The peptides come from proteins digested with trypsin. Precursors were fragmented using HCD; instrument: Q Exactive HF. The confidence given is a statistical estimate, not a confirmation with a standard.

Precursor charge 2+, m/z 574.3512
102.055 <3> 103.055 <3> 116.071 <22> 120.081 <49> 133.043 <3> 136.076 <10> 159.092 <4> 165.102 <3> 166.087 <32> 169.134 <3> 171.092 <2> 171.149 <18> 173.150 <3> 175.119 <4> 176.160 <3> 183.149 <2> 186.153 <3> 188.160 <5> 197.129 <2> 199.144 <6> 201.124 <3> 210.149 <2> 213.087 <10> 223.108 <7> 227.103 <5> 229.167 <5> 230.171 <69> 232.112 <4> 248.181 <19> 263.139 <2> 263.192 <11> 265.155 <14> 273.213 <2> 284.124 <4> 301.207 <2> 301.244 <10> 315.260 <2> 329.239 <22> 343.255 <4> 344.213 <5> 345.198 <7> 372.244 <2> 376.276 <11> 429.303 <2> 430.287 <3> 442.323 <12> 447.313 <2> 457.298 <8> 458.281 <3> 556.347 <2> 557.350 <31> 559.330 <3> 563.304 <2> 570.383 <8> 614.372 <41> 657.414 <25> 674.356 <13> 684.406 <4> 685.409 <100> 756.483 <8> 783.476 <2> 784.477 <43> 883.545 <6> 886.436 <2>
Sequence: (tmt)-VLDGAVVVF [99%]
Modified residues: a TMT 6/10/11-plex tag on the N-terminus
Calculated monoisotopic mass: 1146.6852 Da
Mass error: +2.3 ppm
Explained intensity: 67%
Observed mass: 1146.688 Da
Specificity: one end was not made by the enzyme
Stretches of unproven order: none
Marked peaks: 685.41 (b5) | 230.17 (tag ion) | 120.08 (immonium F) | 784.48 (b6) | 614.37 (b4) | 166.09 (y1) | 557.35 (b3) | 657.41 (a5) | 329.24 (b1) | 171.15 (internal-VV-28) | 265.16 (y2) | 442.32 (b2) | 301.24 (a1) | 756.48 (a6) | 199.14 (internal-VV) | 883.55 (b7)